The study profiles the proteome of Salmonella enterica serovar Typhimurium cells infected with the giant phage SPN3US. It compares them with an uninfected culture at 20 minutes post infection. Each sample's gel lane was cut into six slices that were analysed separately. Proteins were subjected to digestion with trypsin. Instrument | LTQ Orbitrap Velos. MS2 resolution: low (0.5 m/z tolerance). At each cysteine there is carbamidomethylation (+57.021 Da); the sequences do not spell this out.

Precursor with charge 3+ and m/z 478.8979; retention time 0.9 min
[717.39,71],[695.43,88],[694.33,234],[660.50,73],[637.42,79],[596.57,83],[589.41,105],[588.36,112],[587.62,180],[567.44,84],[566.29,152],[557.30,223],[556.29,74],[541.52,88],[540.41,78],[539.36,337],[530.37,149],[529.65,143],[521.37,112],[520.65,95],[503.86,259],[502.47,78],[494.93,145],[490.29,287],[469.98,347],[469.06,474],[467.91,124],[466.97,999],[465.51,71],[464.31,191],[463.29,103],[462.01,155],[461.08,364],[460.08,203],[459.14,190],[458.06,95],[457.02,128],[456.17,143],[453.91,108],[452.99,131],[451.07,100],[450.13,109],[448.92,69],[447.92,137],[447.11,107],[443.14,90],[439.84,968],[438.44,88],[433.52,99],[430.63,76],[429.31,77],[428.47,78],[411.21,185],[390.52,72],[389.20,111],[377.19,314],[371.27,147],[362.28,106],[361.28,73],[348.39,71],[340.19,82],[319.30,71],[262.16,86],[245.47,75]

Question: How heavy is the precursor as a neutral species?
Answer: By the relation M = (m/z − 1.00728) × 3, M is 1433.672 Da.

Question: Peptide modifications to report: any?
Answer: No.

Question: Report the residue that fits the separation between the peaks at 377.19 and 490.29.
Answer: Subtraction gives 113.10, which matches the residue mass of leucine or isoleucine (L/I) (113.08).

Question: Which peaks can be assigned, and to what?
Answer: y8++ at 439.84, y10++ at 539.36, y3 at 377.19, y4 at 490.29, y9++ at 503.86, y6 at 694.33, b5 at 557.30, b4-H2O at 411.21, b7++ at 371.27, y6 iso1 at 695.43, y2 at 262.16, b3-H2O at 340.19, y5 at 637.42

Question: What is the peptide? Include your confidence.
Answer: ELDAQPSGFLDSR - confident

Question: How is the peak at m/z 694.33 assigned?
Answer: Ion y6 is the peak at m/z 694.33: the last 6 residues (GFLDSR), charge 1+.

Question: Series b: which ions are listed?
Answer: b5 and b7.